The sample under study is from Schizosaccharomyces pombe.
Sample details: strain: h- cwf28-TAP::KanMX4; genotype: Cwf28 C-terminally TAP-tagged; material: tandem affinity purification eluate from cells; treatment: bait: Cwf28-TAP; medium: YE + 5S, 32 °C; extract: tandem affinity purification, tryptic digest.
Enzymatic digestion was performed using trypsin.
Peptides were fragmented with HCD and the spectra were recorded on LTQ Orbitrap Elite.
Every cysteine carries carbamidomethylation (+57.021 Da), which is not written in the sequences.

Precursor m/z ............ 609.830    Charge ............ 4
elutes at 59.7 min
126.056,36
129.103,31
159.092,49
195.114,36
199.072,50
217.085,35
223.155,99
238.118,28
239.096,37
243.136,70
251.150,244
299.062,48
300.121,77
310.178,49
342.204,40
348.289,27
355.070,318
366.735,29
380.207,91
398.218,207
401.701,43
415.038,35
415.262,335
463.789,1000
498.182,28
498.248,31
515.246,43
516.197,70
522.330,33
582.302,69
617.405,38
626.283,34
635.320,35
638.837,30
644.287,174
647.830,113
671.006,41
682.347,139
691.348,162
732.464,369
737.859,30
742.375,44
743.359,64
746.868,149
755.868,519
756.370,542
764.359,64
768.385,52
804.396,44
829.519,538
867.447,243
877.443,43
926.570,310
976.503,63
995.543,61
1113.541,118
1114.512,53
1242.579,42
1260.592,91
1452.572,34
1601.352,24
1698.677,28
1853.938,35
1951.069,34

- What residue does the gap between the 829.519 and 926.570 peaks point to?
  Gap: 97.051 | Match: proline (P) | Residue mass: 97.053

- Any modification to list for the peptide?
  Negative.

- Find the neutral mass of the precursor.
  Applying (m/z − 1.00728) × 4 yields 2435.291 Da.

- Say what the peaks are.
  y1-H2O+ (129.103) | W immonium (159.092) | internal-PP (195.114) | a2+ (223.155) | b2+ (251.150) | internal-PSD (300.121) | y2+ (310.178) | y6++ (366.735) | b3-H2O+ (380.207) | b3+ (398.218) | y7++ (415.262) | y8++ (463.789) | internal-PSDSE (516.197) | y4+ (522.330) | b5+ (582.302) | internal-PPPLLV (617.405) | b11++ (647.830) | b12-H2O++ (682.347) | b12++ (691.348) | y6+ (732.464) | b13-H2O++ (746.868) | b13++ (755.868) | b13++ isotope (756.370) | b6+ (768.385) | b14++ (804.396) | y7+ (829.519) | b7+ (867.447) | y8+ (926.570) | b8+ (995.543)

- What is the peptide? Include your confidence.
  HLFPSWVKPSDSEPPPLLVYK
Confidence: 99%
Could also be: none in contention

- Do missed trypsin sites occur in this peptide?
  None.

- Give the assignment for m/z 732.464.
  The peak at m/z 732.464 is the ion y6+, which here means the last 6 residues (PLLVYK), charge 1+.

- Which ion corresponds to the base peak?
  m/z 463.789 represents y8++, namely the last 8 residues (PPPLLVYK), charge 2+.

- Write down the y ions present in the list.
  y2, y4, y6, y7 and y8.